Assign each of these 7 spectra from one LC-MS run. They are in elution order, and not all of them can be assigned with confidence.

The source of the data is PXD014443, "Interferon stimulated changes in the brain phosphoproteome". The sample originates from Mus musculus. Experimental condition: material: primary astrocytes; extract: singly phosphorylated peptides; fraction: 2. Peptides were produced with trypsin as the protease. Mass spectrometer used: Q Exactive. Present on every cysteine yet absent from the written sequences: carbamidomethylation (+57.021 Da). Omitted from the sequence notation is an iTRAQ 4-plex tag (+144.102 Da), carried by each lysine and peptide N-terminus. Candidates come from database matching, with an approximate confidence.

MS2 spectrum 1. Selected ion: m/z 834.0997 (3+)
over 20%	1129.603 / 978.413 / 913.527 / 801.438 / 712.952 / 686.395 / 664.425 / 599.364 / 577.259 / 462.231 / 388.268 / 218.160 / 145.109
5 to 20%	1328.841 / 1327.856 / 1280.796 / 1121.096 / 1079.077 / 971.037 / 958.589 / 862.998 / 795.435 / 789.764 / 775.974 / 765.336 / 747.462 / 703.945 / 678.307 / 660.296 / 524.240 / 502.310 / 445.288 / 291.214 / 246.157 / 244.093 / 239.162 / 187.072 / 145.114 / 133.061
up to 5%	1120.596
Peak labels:
ion	m/z
cleaved tag	145.109
a_1	218.160
b_1	246.157
y_1	291.214
y_2	388.268
y_3	445.288
b_3	462.231
y_4	502.310
b_4	577.259
y_5	599.364
b_5-H2O	660.296
y_9(2+)	664.425
b_5	678.307
y_6	686.395
y_10-H2O(2+)	703.945
y_10(2+)	712.952
y_11-H3PO4(2+)	747.462
b_6	765.336
y_12-H3PO4(2+)	775.974
p-H3PO4(3+)	801.438
y_14-H3PO4(2+)	862.998
y_15-H3PO4(2+)	913.527
y_7	958.589
y_16-H3PO4(2+)	971.037
b_9-H3PO4	978.413
y_18-H3PO4(2+)	1079.077
Match: TSEDTSSGS(ph)PPKKSPGGPK
Posterior probability: 98%
Precursor mass error: +2.7 ppm
Matched intensity: 81%
Precursor neutral mass: 2499.277 Da

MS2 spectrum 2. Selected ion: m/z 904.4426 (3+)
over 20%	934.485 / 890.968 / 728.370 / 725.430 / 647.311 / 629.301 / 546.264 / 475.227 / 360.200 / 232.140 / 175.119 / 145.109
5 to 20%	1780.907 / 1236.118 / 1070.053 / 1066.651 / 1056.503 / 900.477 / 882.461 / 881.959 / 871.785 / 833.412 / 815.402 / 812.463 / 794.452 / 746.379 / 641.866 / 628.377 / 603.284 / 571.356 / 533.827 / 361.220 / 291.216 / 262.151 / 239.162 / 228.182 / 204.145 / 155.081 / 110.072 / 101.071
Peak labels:
ion	m/z
immonium Q	101.071
cleaved tag	145.109
int(PG)	155.081
y_1	175.119
a_1	204.145
b_1	232.140
y_2	262.151
b_2	360.200
y_3	361.220
b_3	475.227
y_9-H3PO4(2+)	533.827
b_4	546.264
y_5	571.356
y_6	628.377
b_5-H2O	629.301
y_11-H3PO4(2+)	641.866
b_5	647.311
y_7	725.430
b_6-H2O	728.370
b_6	746.379
y_8-H3PO4	794.452
b_7-H2O	815.402
b_7	833.412
p-H3PO4(3+)	871.785
y_16-H3PO4(2+)	890.968
y_17-H3PO4(2+)	934.485
b_10-H2O	1056.503
y_9-H3PO4	1066.651
y_20-H3PO4(2+)	1070.053
Match: SQDATVSPGSEQSEKS(ph)PGPIVSR
Posterior probability: 98%
Precursor mass error: +0.2 ppm
Matched intensity: 87%
Precursor neutral mass: 2710.306 Da

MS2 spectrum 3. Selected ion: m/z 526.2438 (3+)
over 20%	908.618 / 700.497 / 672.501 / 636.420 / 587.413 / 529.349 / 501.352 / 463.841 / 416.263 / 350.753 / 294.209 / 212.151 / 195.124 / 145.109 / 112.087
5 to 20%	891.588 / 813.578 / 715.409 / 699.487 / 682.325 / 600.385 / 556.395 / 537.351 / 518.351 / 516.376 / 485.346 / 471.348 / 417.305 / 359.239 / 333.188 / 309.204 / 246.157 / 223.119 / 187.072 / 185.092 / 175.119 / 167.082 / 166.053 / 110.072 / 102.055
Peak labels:
ion	m/z
y_1-CH4SO	102.055
immonium R-NH3	112.087
cleaved tag	145.109
y_1	166.053
b_1	246.157
b_2	359.239
b_3	416.263
a_4	501.352
b_4	529.349
b_5	600.385
b_6	715.409
Match: TLGLADS(ph)GQRSTM(ox)
Posterior probability: 40%
Competing matches: TLGLADSGQRST(ph)M(ox) (prob. 30%); TLGLADSGQRS(ph)TM(ox) (prob. 30%)
The doubt is over which residue is modified.
Precursor neutral mass: 1575.710 Da

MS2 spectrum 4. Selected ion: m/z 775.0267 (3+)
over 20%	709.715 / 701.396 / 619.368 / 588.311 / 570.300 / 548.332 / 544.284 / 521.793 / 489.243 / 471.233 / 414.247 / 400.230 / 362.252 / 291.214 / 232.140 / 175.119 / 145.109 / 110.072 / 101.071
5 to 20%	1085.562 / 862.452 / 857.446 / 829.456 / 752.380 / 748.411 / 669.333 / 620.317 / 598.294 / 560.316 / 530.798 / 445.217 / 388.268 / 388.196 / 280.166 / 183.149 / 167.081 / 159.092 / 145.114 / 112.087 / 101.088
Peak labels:
ion	m/z
immonium R-NH3	112.087
cleaved tag	145.109
y_1	175.119
b_1	232.140
y_4	400.230
b_3-H3PO4	414.247
y_9-H3PO4(2+)	521.793
int(DTKA)	560.316
y_6-H3PO4	598.294
y_7-H3PO4	669.333
y_14-H3PO4(2+)	752.380
y_16-H3PO4(2+)	857.446
b_10-H3PO4	1085.562
Match: SLS(ph)PLSGTTDTKAES(ph)PAGR
Posterior probability: 85%
Competing matches: none of these (prob. 15%)
Precursor mass error: -7.2 ppm
Matched intensity: 35%
Precursor neutral mass: 2322.058 Da

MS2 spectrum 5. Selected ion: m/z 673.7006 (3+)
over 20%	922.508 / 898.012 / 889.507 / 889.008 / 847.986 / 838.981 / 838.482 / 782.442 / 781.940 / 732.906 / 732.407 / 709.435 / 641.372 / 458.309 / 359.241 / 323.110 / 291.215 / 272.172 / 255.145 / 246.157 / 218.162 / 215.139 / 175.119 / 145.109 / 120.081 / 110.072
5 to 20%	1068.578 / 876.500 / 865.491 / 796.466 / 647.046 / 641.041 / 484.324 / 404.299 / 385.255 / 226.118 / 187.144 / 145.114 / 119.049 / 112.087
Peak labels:
ion	m/z
immonium R-NH3	112.087
cleaved tag	145.109
y_1	175.119
a_1	218.162
int(PQ)	226.118
b_1	246.157
y_2-NH3	255.145
y_2	272.172
b_2	359.241
y_3	385.255
b_3	458.309
y_4	484.324
p-H3PO4(3+)	641.041
y_6	709.435
y_14-H3PO4(2+)	732.407
y_14-H3PO4(2+) M+1	732.906
y_15-H3PO4(2+)	781.940
y_15-H3PO4(2+) M+1	782.442
y_7	796.466
y_16-H3PO4(2+)	838.482
y_16-H3PO4(2+) M+1	838.981
y_8-H3PO4	865.491
y_9-H3PO4	922.508
Match: TLVVTANRGS(ph)SPQVLPR
Posterior probability: 70%
Competing matches: TLVVTANRGSS(ph)PQVLPR (prob. 20%); TLVVT(ph)ANRGSSPQVLPR (prob. 10%)
The doubt is over which residue is modified.
Precursor neutral mass: 2018.080 Da

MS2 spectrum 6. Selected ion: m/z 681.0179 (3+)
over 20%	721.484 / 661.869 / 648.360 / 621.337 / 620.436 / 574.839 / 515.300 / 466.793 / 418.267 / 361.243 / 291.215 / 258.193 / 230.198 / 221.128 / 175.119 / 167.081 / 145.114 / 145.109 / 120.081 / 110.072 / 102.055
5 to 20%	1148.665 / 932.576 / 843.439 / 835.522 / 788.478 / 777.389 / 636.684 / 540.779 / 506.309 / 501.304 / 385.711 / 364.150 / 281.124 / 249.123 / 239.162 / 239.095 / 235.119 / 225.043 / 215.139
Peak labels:
ion	m/z
immonium F	120.081
cleaved tag	145.109
int(TF-CO)	221.128
a_1	230.198
int(TF)	249.123
b_1	258.193
y_1	291.215
y_4(2+)	361.243
int(TFD)	364.150
y_5(2+)	418.267
y_6(2+)	466.793
y_7-H3PO4(2+)	501.304
b_3	506.309
y_8-H3PO4(2+)	574.839
y_3	620.436
b_4	621.337
p-H3PO4(3+)	648.360
y_10-H3PO4(2+)	661.869
y_4	721.484
b_6-H2O	777.389
y_5	835.522
y_13-H3PO4(2+)	843.439
y_6	932.576
y_8-H3PO4	1148.665
Match: LTFDSSFS(ph)PNTGKK
Posterior probability: 98%
Precursor mass error: +1.2 ppm
Matched intensity: 71%
Precursor neutral mass: 2040.032 Da

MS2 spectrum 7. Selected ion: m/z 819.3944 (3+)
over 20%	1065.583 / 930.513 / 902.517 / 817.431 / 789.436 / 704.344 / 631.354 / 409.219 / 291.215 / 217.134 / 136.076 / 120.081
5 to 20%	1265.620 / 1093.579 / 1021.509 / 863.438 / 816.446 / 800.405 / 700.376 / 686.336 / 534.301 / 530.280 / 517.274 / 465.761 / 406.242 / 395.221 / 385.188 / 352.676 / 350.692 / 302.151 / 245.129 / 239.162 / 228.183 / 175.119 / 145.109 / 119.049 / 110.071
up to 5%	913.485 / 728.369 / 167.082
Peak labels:
ion	m/z
immonium F	120.081
immonium Y	136.076
cleaved tag	145.109
int(PF-CO)	217.134
int(PF)	245.129
y_1	291.215
int(PFG)	302.151
y_5-H3PO4(2+)	350.692
b_5(2+)	352.676
y_2	406.242
b_6(2+)	409.219
b_7(2+)	465.761
y_3-NH3	517.274
b_3	530.280
y_3	534.301
y_4	631.354
b_5-H2O	686.336
y_5-H3PO4	700.376
b_5	704.344
a_6	789.436
b_6-NH3	800.405
b_6	817.431
y_6-H3PO4	863.438
a_7	902.517
b_7-NH3	913.485
b_7	930.513
y_8-H3PO4	1021.509
a_8	1065.583
b_8	1093.579
y_10-H3PO4	1265.620
Match: RNDSSILYPFGTYS(ph)PQDK
Posterior probability: 99%
Precursor mass error: -2.1 ppm
Matched intensity: 87%
Precursor neutral mass: 2455.161 Da